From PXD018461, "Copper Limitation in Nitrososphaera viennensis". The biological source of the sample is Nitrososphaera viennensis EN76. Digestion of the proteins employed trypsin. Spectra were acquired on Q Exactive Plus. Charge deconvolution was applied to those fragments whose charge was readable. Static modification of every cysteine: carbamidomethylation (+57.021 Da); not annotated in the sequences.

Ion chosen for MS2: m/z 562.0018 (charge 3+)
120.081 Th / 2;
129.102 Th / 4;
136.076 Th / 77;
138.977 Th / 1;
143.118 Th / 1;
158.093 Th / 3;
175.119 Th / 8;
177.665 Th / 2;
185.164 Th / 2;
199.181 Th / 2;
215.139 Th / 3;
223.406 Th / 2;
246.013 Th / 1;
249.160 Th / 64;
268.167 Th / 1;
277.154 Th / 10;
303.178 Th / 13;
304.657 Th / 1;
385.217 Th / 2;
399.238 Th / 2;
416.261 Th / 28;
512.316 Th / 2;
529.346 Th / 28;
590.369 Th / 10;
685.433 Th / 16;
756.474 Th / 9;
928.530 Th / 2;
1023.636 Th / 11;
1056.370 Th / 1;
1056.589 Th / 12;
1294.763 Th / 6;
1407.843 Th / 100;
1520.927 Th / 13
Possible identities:
1. YILDRPAVAGVIIGAR: 0.99
Modifications: none; Chemical formula: C77H130N22O20; Monoisotopic mass: 1682.9832 Da; Mass error: +0.2 ppm; Explained intensity: 95%; Cleavages seen: 12 of 15; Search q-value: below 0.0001; From protein: Oxidoreductase, aldo/keto reductase family (NVIE_028260, A0A060HPN4); Location: 269-284; Taxon: Nitrososphaera viennensis; Stretches of unproven order: P6-V8, G14-A15
Peaks accounted for:
* 175.119 = y1
* 303.178 = y3
* 416.261 = y4
* 529.346 = y5
* 685.433 = y7
* 756.474 = y8
* 1023.636 = y11
* 512.316 = y11^2+
* 590.369 = y12^2+
* 1294.763 = y13
* 1407.843 = y14
* 1520.927 = y15
* 277.154 = b2
* 928.530 = b8
* 1056.589 = b10
* 158.093 = y1-NH3
* 399.238 = y4-NH3
* 249.160 = a2
* 268.167 = int PAV
* 385.217 = int LDR
* 136.076 = imm. Y